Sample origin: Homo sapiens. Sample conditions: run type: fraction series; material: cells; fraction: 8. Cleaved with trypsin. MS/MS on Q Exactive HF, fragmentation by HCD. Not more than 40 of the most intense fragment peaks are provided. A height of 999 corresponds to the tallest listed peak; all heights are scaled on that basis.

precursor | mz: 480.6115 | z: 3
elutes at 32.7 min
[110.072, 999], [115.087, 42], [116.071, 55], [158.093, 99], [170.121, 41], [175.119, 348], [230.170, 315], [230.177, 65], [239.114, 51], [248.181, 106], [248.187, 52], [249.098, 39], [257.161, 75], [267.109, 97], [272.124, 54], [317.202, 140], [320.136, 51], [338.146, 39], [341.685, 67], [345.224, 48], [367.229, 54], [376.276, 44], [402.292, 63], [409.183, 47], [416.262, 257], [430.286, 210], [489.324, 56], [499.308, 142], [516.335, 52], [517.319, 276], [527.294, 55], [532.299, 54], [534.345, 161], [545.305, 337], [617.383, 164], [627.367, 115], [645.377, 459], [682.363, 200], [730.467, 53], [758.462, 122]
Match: (tmt)-SLSQIHEAAVR (high, 99%)
Formula: C59[13C]4H107N18[15N]O19; Explained intensity: 87%; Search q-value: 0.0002; Protein match: Myoferlin (MYOF, Q9NZM1); Organism: Homo sapiens; Neutral mass: 1438.813 Da; Residues the ladder does not order: A9-V10
Matched peaks:
  175.119 y1 +R
  345.224 y3 +AV
  416.262 y4 +A
  545.305 y5 +E
  682.363 y6 +H
  341.685 y6++
  317.202 b1 +(tmt)-S
  430.286 b2 +L
  517.319 b3 +S
  645.377 b4 +Q
  758.462 b5 +I
  158.093 y1-NH3
  257.161 y2-NH3
  527.294 y5-H2O
  499.308 b3-H2O
  627.367 b4-H2O
  402.292 a2
  489.324 a3
  617.383 a4
  730.467 a5
  239.114 internal-HE-CO
  249.098 internal-HE-H2O
  267.109 internal-HE
  272.124 internal-EAA
  320.136 internal-HEA-H2O
  338.146 internal-HEA
  409.183 internal-HEAA
  110.072 imm. H
  230.170 whole tag